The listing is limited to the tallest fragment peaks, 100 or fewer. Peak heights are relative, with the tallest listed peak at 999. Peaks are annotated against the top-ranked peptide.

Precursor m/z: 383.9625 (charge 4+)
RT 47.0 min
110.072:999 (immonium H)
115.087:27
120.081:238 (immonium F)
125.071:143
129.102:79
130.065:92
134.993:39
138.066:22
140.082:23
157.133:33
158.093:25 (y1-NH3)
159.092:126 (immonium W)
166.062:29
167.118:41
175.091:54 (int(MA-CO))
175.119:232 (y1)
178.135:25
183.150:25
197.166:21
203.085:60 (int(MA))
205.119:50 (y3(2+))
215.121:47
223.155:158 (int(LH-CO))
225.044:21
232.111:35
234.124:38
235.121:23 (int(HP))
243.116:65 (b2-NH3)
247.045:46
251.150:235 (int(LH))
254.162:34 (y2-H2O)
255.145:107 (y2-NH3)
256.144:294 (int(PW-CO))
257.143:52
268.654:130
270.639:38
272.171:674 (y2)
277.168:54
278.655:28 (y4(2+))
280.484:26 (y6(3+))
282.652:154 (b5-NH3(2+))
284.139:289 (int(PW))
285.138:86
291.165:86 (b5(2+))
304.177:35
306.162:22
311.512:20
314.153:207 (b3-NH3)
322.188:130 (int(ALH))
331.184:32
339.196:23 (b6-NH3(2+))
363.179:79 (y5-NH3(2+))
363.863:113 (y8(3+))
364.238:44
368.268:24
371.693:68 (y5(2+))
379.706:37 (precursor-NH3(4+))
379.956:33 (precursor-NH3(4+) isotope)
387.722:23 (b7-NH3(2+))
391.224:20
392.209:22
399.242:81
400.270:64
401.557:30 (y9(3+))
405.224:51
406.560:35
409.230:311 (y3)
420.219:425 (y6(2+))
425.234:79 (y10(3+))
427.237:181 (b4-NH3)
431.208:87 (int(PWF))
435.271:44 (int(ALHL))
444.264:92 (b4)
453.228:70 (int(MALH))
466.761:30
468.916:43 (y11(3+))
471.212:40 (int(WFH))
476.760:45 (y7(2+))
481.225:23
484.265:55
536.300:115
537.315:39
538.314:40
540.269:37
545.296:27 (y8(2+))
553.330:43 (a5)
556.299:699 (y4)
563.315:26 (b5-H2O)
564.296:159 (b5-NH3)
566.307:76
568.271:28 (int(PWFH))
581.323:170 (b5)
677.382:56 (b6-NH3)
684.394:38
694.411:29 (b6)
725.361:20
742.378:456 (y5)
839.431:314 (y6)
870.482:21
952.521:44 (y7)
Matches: {"KMALHLPWFHPR": "very strong"}
Modified residues: none; Formula: C74H109N21O13S; Share of listed intensity explained: 80%; Protein's organism: Homo sapiens; Neutral mass: 1531.821 Da; Order not fixed by the main ion series: none

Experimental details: The sample analysed here came from Homo sapiens. Fragmentation was done with HCD.